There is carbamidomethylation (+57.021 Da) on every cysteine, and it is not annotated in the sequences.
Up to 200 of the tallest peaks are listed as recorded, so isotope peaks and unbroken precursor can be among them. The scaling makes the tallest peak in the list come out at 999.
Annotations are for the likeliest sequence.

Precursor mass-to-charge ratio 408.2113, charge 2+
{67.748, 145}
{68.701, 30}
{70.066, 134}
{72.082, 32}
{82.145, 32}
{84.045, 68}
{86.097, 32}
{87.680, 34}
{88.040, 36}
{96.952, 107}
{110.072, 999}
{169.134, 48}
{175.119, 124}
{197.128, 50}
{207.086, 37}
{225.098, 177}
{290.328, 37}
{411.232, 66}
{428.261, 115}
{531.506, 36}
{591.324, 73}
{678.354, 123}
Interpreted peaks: y1+ +R at 175.12 | y4+ +PVG at 428.26 | y5+ +Y at 591.32 | y6+ +S at 678.35 | b2+ +HS at 225.10 | y4-NH3+ at 411.23 | b2-H2O+ at 207.09 | internal PV-CO at 169.13 | internal PV at 197.13 | P immonium at 70.07 | V immonium at 72.08 | H immonium at 110.07
Candidate: HSYPVGR
ID confidence: near certain
Elemental formula: C36H54N12O10
Calculated mass: 814.4086 Da
Precursor error: -0.7 ppm
Intensity explained: 78%
Cleavages seen: 4 of 6
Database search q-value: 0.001
Precursor neutral mass: 814.408 Da

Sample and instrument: Proteins were subjected to digestion with trypsin. The experiment used HCD for fragmentation.